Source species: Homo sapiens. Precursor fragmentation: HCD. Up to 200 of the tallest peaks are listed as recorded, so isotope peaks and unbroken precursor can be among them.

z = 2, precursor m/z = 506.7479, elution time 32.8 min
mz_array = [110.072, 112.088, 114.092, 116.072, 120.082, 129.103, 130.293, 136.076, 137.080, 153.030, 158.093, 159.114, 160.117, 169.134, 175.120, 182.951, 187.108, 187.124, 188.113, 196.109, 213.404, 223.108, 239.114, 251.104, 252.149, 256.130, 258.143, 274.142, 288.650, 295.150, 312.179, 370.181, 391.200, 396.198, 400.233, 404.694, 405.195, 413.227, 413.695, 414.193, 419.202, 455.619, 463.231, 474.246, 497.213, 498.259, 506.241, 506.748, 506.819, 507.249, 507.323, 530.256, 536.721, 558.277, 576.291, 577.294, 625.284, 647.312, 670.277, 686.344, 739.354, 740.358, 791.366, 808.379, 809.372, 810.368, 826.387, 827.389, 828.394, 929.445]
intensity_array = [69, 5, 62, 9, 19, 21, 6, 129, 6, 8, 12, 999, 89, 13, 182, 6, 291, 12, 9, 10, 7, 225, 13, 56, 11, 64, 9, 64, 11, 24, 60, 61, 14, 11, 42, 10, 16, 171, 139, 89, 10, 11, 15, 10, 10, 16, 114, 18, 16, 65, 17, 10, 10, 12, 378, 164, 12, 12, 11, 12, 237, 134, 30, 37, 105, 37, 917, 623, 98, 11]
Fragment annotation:
159.114  a2
826.387  y6
827.389  y6+i
576.291  y4
187.108  b2
739.354  y5
223.108  internal SY-28
175.120  y1
413.227  y3
577.294  y4+i
413.695  y6^2
740.358  y5+i
136.076  imm. Y
828.394  y6+2i
160.117  a2+i
110.072  imm. H
274.142  b3
256.130  b3-18
370.181  y5^2
312.179  y2
251.104  internal SY
808.379  y6-18
295.150  y2-17
506.748  p^2
463.231  y7^2
239.114  internal TH
158.093  y1-17
558.277  y4-18
288.650  y4^2
396.198  y3-17
404.694  y6-18^2
188.113  b2+i
137.080  imm. Y+i
112.088  imm. R-17
Candidate: SVSYYTHR
Probability: 0.99
Modified residues: none
Formula: C45H65N13O14
Monoisotopic mass: 1011.4774 Da
Precursor error: +3.8 ppm
Intensity explained: 86%
Bonds covered: 7 of 7
Precursor neutral mass: 1011.481 Da
Residues whose order the peaks leave open: none